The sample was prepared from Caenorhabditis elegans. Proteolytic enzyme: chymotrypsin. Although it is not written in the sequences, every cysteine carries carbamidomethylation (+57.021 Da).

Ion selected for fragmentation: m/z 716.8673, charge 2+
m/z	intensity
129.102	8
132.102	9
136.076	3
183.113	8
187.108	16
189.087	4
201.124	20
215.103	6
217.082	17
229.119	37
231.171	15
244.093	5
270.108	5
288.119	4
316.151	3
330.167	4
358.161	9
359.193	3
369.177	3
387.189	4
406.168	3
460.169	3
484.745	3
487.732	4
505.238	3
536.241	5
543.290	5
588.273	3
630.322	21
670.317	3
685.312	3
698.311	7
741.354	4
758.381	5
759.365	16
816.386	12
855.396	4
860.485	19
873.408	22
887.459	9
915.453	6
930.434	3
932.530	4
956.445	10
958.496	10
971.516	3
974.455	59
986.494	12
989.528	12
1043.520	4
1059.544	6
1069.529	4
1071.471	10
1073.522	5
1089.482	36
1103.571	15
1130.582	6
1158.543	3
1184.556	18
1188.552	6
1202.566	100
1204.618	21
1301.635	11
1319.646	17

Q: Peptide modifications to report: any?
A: Negative.

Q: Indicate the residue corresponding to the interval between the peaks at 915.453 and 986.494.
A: Between the peaks lies a gap of 71.041, matching alanine (A), for which the residue mass is 71.037.

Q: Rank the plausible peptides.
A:
- IDTNESRVATDVL: 0.99

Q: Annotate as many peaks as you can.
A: b11 at 1202.566, b2 at 229.119, y11 at 1204.618, a2 at 201.124, y8 at 860.485, b11-H2O at 1184.556, y12 at 1319.646, int. DT at 217.082, int. DV-CO at 187.108, y10 at 1103.571, y2 at 231.171, b7 at 816.386, b9 at 986.494, y9 at 989.528, b12 at 1301.635, a9 at 958.496, y1 at 132.102, a8 at 887.459, int. DV at 215.103, b8 at 915.453, int. NE at 244.093, int. ATD-H2O at 270.108, int. DT-CO at 189.087, b3 at 330.167, int. VATD at 387.189, int. ATD at 288.119, b10-H2O at 1069.529, int. TDV at 316.151, y9-H2O at 971.516, b9-H2O^2 at 484.745, int. DTNE at 460.169

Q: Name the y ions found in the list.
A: y1, y2, y8, y9, y10, y11 and y12.

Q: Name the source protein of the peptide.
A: LEM protein 2 (lem-2, Q9XTB5), residues 466 to 478.

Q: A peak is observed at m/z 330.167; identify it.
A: At m/z 330.167: b3, corresponding to the first 3 residues (IDT), charge 1+.

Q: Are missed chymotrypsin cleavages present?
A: None were missed.